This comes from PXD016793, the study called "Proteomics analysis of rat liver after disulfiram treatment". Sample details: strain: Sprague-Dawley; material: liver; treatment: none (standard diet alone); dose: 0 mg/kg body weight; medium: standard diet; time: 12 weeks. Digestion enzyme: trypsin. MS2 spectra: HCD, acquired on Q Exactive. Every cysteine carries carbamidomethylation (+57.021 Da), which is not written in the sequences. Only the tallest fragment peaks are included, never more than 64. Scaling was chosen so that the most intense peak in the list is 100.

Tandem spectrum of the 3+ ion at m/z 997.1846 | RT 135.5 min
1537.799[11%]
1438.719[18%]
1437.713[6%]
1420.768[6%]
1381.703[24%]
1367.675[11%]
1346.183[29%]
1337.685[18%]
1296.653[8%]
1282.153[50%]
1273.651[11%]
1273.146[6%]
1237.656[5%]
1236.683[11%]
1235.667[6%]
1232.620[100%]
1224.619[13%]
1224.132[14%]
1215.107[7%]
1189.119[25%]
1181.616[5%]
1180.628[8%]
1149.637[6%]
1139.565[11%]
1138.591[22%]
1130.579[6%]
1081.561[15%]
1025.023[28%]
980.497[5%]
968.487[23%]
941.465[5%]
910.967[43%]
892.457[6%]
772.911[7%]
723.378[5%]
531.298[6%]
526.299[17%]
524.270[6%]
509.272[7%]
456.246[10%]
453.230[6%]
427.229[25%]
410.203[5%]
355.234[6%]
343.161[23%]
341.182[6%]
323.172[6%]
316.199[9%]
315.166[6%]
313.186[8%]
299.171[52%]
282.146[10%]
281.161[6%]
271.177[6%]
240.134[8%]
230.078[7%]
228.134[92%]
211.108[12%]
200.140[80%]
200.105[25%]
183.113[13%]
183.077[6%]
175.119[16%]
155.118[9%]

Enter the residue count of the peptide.
The peptide has 26 residues.

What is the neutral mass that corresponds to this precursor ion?
Evaluating 3 × (m/z − 1.00728) gives 2988.532 Da.

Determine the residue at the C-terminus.
Residue: arginine (R).

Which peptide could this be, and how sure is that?
NLAQVSTNLLDFEVTALHTVYEEARR, 0.99

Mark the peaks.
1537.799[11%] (?)
1438.719[18%] (?)
1437.713[6%] (?)
1420.768[6%] (?)
1381.703[24%] (y24++)
1367.675[11%] (?)
1346.183[29%] (y23++)
1337.685[18%] (y23-NH3++)
1296.653[8%] (?)
1282.153[50%] (y22++)
1273.651[11%] (y10)
1273.146[6%] (y22-H2O++)
1237.656[5%] (?)
1236.683[11%] (?)
1235.667[6%] (?)
1232.620[100%] (y21++)
1224.619[13%] (?)
1224.132[14%] (y21-NH3++)
1215.107[7%] (?)
1189.119[25%] (y20++)
1181.616[5%] (?)
1180.628[8%] (?)
1149.637[6%] (?)
1139.565[11%] (?)
1138.591[22%] (y19++)
1130.579[6%] (?)
1081.561[15%] (y18++)
1025.023[28%] (y17++)
980.497[5%] (?)
968.487[23%] (y16++)
941.465[5%] (?)
910.967[43%] (y15++)
892.457[6%] (?)
772.911[7%] (y13++)
723.378[5%] (y12++)
531.298[6%] (y4)
526.299[17%] (b5)
524.270[6%] (?)
509.272[7%] (b5-NH3)
456.246[10%] (NLLD internal)
453.230[6%] (y7-NH3++)
427.229[25%] (b4)
410.203[5%] (b4-NH3)
355.234[6%] (?)
343.161[23%] (?)
341.182[6%] (?)
323.172[6%] (?)
316.199[9%] (?)
315.166[6%] (QVS internal)
313.186[8%] (LAQ internal)
299.171[52%] (b3)
282.146[10%] (b3-NH3)
281.161[6%] (b3-H2O)
271.177[6%] (a3)
240.134[8%] (?)
230.078[7%] (?)
228.134[92%] (b2)
211.108[12%] (b2-NH3)
200.140[80%] (a2)
200.105[25%] (AQ internal)
183.113[13%] (?)
183.077[6%] (?)
175.119[16%] (y1)
155.118[9%] (?)

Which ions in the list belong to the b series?
b2, b3, b4 and b5.